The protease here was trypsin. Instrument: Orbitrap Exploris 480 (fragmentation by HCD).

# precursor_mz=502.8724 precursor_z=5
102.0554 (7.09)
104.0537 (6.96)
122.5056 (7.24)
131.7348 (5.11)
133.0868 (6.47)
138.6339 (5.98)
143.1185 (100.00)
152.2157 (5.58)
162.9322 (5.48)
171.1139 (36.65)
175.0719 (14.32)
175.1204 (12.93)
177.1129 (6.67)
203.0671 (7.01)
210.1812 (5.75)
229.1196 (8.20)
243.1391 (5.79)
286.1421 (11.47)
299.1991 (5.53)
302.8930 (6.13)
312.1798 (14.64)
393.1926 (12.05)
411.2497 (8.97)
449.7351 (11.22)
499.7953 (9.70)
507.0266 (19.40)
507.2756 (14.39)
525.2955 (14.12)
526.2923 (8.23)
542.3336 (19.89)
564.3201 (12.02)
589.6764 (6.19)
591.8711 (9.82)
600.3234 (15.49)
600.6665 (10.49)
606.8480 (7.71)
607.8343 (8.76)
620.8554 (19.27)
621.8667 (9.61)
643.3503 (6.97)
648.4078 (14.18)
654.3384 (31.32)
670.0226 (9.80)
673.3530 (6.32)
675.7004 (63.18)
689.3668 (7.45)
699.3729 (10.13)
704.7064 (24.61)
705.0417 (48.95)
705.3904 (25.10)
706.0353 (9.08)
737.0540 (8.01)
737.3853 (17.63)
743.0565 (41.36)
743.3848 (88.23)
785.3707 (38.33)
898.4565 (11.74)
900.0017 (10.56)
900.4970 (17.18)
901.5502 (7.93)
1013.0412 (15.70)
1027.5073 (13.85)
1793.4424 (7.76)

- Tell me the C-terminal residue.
  Arginine, R.

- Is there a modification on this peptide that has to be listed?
  No, nothing to report.

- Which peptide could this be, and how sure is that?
  IGLDSPEAVRKGFIEIMENVHR 0.99

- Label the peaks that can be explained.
  143.1185	a2
743.3848	y19³⁺ iso1
675.7004	y17³⁺
705.0417	y18³⁺ iso1
743.0565	y19³⁺
785.3707	y6
171.1139	b2
654.3384	y5
704.7064	y18³⁺
900.4970	y15²⁺ iso1
1013.0412	y17²⁺
312.1798	y2
175.0719	internal DS-CO
525.2955	y4
1027.5073	y8
175.1204	y1
393.1926	y6²⁺
898.4565	y7
286.1421	internal GLD
449.7351	y7²⁺
900.0017	y15²⁺
411.2497	y3
229.1196	internal LD
102.0554	immonium E
203.0671	internal DS
643.3503	y16³⁺
104.0537	immonium M